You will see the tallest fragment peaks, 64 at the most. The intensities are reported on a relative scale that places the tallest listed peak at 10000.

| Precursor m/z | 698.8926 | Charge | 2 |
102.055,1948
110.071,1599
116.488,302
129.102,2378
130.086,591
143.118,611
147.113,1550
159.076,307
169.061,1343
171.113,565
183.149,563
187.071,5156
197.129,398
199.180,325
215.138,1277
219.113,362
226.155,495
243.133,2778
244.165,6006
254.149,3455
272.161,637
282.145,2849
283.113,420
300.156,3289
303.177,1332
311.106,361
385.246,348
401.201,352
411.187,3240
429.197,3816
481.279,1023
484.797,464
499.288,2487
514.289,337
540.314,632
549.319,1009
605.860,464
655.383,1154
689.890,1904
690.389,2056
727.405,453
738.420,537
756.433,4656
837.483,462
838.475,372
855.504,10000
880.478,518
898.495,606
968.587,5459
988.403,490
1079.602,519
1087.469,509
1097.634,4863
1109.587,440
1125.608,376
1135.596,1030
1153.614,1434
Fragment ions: y1 = 147.11 | y2 = 244.17 | y5 = 499.29 | y6 = 655.38 | y7 = 756.43 | y8 = 855.50 | y9 = 968.59 | y9++ = 484.80 | y10 = 1097.63 | y10++ = 549.32 | y11++ = 605.86 | b2 = 187.07 | b3 = 300.16 | b4 = 429.20 | b8 = 898.50 | b11 = 1153.61 | y1-H2O = 129.10 | y1-NH3 = 130.09 | y2-H2O = 226.16 | y5-H2O = 481.28 | y7-H2O = 738.42 | y8-NH3 = 838.48 | y10-H2O++ = 540.31 | b2-H2O = 169.06 | b3-H2O = 282.15 | b4-H2O = 411.19 | b8-H2O = 880.48 | a1 = 102.06 | a2 = 159.08 | a3 = 272.16 | a4 = 401.20 | precursor-H2O++ = 689.89 | int. GI-CO = 143.12 | int. GI = 171.11 | int. IE-CO = 215.14 | int. IE = 243.13 | precursor-H2O++ isotope = 690.39
Peptide: EGIEIVTRPGTPK
Certainty: confident, 99%
Other candidates: none in contention
Elemental formula: C61H105N17O20
Mass error: -1.1 ppm
Bond coverage: 9 of 12
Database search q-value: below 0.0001
Measured neutral mass: 1395.771 Da
Order taken from the database: E1-G2, P9-T11

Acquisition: The digestion used trypsin. Mass spectrometer used: Q Exactive.